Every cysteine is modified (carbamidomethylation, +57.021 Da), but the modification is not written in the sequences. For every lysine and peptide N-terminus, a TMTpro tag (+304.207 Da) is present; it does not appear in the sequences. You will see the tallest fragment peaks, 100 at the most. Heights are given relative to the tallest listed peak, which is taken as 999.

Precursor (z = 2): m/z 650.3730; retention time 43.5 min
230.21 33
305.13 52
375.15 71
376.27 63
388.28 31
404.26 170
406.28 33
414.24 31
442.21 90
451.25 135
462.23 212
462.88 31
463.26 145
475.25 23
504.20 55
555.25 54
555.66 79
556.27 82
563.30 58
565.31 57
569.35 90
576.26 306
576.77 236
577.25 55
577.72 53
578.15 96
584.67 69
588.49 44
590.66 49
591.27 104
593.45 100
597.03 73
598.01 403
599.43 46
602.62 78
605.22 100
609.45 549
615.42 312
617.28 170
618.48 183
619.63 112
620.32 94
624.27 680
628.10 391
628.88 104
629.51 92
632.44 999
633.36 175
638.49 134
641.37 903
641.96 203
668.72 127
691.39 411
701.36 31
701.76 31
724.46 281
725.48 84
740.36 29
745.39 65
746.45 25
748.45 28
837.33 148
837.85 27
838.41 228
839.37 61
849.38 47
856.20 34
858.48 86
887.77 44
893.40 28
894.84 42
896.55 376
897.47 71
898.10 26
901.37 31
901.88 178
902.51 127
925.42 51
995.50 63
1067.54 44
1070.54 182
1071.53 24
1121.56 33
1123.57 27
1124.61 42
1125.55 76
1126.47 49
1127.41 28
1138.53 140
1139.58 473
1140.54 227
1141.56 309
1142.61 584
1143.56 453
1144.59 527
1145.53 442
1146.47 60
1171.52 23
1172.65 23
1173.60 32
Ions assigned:
b(1): 404.26
y(1): 451.25
b(3): 576.26
y(3): 609.45
p-H2O^2+: 641.37
b(4): 691.39
y(4): 724.46
y(4) M+1: 725.48
b(5): 748.45
b(6): 849.38
y(6): 896.55
y(6) M+1: 897.47
Call: VGDDGTK
Estimated confidence: 0.99
Alternative assignments: none found
Modifications: only the fixed ones; Elemental formula: C43[13C]14H96N10[15N]4O19; Precursor error: -1.0 ppm; Intensity explained: 22%; Backbone bonds with an ion: 5 of 6; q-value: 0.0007; Organism: Streptomyces formicae

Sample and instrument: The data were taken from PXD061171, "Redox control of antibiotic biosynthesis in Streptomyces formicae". Organism of origin: Streptomyces formicae. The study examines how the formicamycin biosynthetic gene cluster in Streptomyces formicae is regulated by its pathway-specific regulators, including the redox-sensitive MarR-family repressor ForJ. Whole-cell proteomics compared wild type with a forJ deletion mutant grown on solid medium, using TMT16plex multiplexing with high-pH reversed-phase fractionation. The sample: material: whole-cell biomass; medium: SFM agar; time: 5 days growth. Protease used: trypsin. Mass spectrometer: Orbitrap Eclipse. Fragmentation method: CID. Fragment masses are of low resolution, good to about 0.5 m/z.